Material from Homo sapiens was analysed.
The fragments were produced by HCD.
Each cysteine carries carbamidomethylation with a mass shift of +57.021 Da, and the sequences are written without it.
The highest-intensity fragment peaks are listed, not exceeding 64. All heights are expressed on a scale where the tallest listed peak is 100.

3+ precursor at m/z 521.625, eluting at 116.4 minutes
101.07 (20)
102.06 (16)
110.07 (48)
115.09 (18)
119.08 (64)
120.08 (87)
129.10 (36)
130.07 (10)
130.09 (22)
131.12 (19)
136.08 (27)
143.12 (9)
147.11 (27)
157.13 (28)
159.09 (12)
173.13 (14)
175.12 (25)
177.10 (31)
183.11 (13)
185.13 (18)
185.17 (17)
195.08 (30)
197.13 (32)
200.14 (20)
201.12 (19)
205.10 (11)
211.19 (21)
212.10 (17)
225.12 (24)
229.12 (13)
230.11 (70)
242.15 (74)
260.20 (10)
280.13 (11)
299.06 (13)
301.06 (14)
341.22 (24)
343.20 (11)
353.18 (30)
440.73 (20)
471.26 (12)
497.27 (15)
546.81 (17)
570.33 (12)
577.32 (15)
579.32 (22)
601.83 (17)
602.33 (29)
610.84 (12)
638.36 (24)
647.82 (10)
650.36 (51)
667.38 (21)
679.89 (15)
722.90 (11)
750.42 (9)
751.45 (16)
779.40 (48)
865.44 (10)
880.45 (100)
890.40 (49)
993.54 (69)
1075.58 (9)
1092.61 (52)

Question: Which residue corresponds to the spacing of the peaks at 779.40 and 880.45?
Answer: Peak-to-peak difference 101.05; matches threonine (T), residue mass 101.05.

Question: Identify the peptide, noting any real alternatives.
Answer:
#1 TQLQVLTEAFREK (confidence 0.99)

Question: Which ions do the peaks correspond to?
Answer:
101.07	Q immonium
102.06	E immonium
120.08	F immonium
129.10	y1-18
130.09	y1-17
147.11	y1
212.10	b2-18
230.11	b2
242.15	QL internal
341.22	LQV internal
343.20	b3
440.73	y7(2+)
471.26	b4
497.27	y8(2+)
546.81	y9(2+)
570.33	b5
579.32	y4
601.83	y10-18(2+)
602.33	y10-17(2+)
610.84	y10(2+)
650.36	y5
667.38	y11(2+)
722.90	y12-17(2+)
779.40	y6
880.45	y7
993.54	y8
1075.58	y9-17
1092.61	y9

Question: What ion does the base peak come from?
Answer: mz=880.45; ion=y7; description=the last 7 residues (TEAFREK), charge 1+

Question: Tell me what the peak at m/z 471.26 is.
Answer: The ion b4 accounts for m/z 471.26: the first 4 residues (TQLQ), charge 1+.

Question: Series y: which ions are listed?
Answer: y1, y4, y5, y6, y7, y8, y9, y10 and y11.

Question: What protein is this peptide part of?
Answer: Peflin (PEF1, Q9UBV8), residues 248 to 260.